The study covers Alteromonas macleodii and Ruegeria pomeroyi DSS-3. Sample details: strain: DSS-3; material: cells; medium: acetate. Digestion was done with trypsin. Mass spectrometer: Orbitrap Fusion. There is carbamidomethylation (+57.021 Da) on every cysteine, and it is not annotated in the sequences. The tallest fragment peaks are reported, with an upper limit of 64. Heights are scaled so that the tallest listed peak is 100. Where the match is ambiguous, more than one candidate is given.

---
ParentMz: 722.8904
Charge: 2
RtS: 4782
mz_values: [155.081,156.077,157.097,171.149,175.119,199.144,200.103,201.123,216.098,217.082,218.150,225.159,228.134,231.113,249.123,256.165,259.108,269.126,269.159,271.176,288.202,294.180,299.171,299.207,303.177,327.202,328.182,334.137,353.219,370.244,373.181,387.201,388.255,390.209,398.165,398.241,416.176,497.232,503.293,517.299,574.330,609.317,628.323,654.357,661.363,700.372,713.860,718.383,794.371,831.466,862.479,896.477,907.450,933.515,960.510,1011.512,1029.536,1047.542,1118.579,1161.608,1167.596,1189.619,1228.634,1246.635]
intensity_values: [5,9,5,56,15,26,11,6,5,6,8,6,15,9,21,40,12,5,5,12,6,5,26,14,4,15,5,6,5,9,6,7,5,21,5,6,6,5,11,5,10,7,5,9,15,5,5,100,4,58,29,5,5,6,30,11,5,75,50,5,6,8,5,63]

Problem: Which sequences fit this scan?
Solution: VVGAASEIGSAISQR
Est. probability: 0.99
Other contenders: none

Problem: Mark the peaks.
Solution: y1 175.119 | y2 303.177 | y3 390.209 | y4 503.293 | y5 574.330 | y6 661.363 | y7 718.383 | y8 831.466 | y9 960.510 | y10 1047.542 | y11 1118.579 | y12 1189.619 | y13 1246.635 | b2 199.144 | b3 256.165 | b4 327.202 | b5 398.241 | y3-NH3 373.181 | y7-H2O 700.372 | y10-H2O 1029.536 | y13-H2O 1228.634 | a2 171.149 | a4 299.207 | a5 370.244 | internal VG 157.097 | internal GAA 200.103 | internal IS 201.123 | internal SQ 216.098 | internal SE 217.082 | internal VGA 228.134 | internal VGAA 299.171

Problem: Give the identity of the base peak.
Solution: The annotation at m/z 718.383 is y7, which stands for the last 7 residues (GSAISQR), charge 1+.

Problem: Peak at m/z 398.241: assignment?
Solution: At m/z 398.241 the ion is b5, which denotes the first 5 residues (VVGAA), charge 1+.